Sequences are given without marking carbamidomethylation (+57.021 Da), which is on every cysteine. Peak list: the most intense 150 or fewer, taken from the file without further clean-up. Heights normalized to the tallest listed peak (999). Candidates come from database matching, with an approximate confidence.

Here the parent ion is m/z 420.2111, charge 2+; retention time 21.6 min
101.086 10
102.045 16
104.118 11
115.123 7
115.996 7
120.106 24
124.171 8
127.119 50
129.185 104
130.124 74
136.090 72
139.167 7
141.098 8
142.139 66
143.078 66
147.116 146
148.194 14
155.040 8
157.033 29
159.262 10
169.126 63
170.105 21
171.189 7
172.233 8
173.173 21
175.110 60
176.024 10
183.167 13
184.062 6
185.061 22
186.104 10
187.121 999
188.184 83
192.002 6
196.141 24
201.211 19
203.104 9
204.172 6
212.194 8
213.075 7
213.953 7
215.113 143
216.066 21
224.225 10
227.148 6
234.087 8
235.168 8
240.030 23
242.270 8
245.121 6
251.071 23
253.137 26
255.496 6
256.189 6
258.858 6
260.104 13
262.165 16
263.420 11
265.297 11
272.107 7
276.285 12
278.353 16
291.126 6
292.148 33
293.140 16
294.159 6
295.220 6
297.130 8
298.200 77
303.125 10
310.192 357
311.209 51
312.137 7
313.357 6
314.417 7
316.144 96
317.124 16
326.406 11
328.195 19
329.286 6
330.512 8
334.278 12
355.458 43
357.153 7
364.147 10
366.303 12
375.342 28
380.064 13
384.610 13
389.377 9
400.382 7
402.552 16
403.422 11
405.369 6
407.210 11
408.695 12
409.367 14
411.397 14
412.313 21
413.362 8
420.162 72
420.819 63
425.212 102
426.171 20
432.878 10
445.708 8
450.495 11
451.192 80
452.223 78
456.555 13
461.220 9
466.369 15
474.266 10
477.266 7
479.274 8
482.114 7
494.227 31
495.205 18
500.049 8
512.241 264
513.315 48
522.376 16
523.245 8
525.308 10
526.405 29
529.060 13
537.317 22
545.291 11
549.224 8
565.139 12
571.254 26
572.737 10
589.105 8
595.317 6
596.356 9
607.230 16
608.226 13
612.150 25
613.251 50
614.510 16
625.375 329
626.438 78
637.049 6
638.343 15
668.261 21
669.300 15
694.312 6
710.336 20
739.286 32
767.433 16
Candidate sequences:
* DVISDYK (prob. 0.90)
Elemental formula: C37H58N8O14; Calculated monoisotopic mass: 838.4072 Da; Mass error: +0.5 ppm; Intensity explained: 11%; Bond coverage: 3 of 6; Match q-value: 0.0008; Source protein: Nebulin (NEB, P20929); Observed mass: 838.408 Da
Peak assignments: y4 at 512.241, y1 at 147.116, y3 at 425.212, y4-H2O at 494.227, b3 at 328.195, y4-NH3 at 495.205, y2-NH3 at 293.140

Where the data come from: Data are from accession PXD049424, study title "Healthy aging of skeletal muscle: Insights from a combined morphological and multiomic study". In terms of species, the sample is from Homo sapiens. Sample conditions: material: skeletal muscle biopsy; clinical group: healthy (no neuromuscular disorder); extract: whole tissue protein lysate, tryptic digest. Proteins were digested with trypsin. MS instrument: Orbitrap Fusion Lumos | fragmentation: HCD.